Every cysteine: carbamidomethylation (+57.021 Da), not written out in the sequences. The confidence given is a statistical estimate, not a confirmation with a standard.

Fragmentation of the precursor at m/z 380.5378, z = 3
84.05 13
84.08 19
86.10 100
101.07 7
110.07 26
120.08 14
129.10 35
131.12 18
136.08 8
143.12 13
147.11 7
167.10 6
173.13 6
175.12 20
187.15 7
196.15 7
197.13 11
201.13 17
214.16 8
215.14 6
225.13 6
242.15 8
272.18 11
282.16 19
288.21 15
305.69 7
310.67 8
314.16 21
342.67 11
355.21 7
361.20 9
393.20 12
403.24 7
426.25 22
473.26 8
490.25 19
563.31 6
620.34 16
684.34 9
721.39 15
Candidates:
1. LQLTGHAM[+15.9949]PR, very strong
PTMs: oxidation on M8
Calculated monoisotopic mass: 1138.5917 Da
Error: -0.1 ppm
Bonds covered: 7 of 9
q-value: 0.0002
Source protein: Stromal interaction molecule 1 (Stim1, P70302)
Precursor neutral mass: 1138.592 Da
Stretches of unproven order: L1-Q2, A7-M8
Marked peaks: 175.12: y1; 272.18: y2; 490.25: y4; 314.16: y5++; 684.34: y6; 342.67: y6++; 393.20: y7++; 242.15: b2; 355.21: y3-CH4SO; 426.25: y4-CH4SO; 563.31: y5-CH4SO; 282.16: y5-CH4SO++; 620.34: y6-CH4SO; 310.67: y6-CH4SO++; 721.39: y7-CH4SO; 361.20: y7-CH4SO++; 225.13: b2-NH3; 214.16: a2; 187.15: internal LT-CO; 197.13: internal LT-H2O; 215.14: internal LT; 84.05: immonium Q-NH3; 86.10: immonium L/I; 101.07: immonium Q; 110.07: immonium H

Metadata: Origin (species): Mus musculus. Proteolytic enzyme: trypsin. Acquisition: HCD on Orbitrap Eclipse.